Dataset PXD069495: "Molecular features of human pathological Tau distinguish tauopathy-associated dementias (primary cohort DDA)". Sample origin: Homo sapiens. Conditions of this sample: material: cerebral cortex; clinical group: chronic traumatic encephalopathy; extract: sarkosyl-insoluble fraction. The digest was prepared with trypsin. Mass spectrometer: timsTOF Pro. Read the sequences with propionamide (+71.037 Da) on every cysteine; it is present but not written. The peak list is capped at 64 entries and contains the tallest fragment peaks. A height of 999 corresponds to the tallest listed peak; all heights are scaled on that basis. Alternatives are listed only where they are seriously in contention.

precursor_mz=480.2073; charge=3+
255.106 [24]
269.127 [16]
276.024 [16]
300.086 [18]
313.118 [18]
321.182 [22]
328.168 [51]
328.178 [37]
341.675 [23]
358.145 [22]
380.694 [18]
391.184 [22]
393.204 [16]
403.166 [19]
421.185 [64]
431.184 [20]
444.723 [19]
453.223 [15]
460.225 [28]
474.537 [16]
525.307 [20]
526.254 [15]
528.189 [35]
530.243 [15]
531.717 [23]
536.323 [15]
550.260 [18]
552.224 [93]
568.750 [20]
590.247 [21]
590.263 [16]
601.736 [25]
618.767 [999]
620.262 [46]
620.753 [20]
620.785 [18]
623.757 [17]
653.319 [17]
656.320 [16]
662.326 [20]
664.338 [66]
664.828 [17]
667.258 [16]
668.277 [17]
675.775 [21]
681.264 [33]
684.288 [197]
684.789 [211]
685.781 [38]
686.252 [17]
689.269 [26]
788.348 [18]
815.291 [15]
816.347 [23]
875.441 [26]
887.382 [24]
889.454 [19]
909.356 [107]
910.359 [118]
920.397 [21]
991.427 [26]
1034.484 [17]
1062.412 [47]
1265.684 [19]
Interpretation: AMGNRPMEMMDR 0.99
Chemical formula: C55H95N19O18S4
Error: +1.1 ppm
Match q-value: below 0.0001
Source protein: cGMP-dependent 3',5'-cyclic phosphodiesterase (PDE2A, O00408)
Taxon: Homo sapiens
Observed mass: 1437.600 Da
Order not shown by the fragments: N4-R5, P6-M7, M10-R12
Assigned peaks:
255.106 [24] [unassigned]
269.127 [16] [unassigned]
276.024 [16] [unassigned]
300.086 [18] [unassigned]
313.118 [18] [unassigned]
321.182 [22] [unassigned]
328.168 [51] [int. GNR]
328.178 [37] [unassigned]
341.675 [23] [unassigned]
358.145 [22] [unassigned]
380.694 [18] [unassigned]
391.184 [22] [unassigned]
393.204 [16] [unassigned]
403.166 [19] [unassigned]
421.185 [64] [y3]
431.184 [20] [unassigned]
444.723 [19] [unassigned]
453.223 [15] [unassigned]
460.225 [28] [unassigned]
474.537 [16] [prec-NH3+++]
525.307 [20] [unassigned]
526.254 [15] [unassigned]
528.189 [35] [unassigned]
530.243 [15] [b5]
531.717 [23] [unassigned]
536.323 [15] [unassigned]
550.260 [18] [unassigned]
552.224 [93] [y4]
568.750 [20] [unassigned]
590.247 [21] [unassigned]
590.263 [16] [y9++]
601.736 [25] [unassigned]
618.767 [999] [y10++]
620.262 [46] [unassigned]
620.753 [20] [unassigned]
620.785 [18] [unassigned]
623.757 [17] [unassigned]
653.319 [17] [unassigned]
656.320 [16] [unassigned]
662.326 [20] [unassigned]
664.338 [66] [unassigned]
664.828 [17] [unassigned]
667.258 [16] [unassigned]
668.277 [17] [unassigned]
675.775 [21] [y11-NH3++]
681.264 [33] [y5]
684.288 [197] [y11++]
684.789 [211] [y11++ isotope]
685.781 [38] [unassigned]
686.252 [17] [unassigned]
689.269 [26] [unassigned]
788.348 [18] [unassigned]
815.291 [15] [unassigned]
816.347 [23] [unassigned]
875.441 [26] [unassigned]
887.382 [24] [b8]
889.454 [19] [unassigned]
909.356 [107] [y7]
910.359 [118] [y7 isotope]
920.397 [21] [unassigned]
991.427 [26] [unassigned]
1034.484 [17] [unassigned]
1062.412 [47] [unassigned]
1265.684 [19] [unassigned]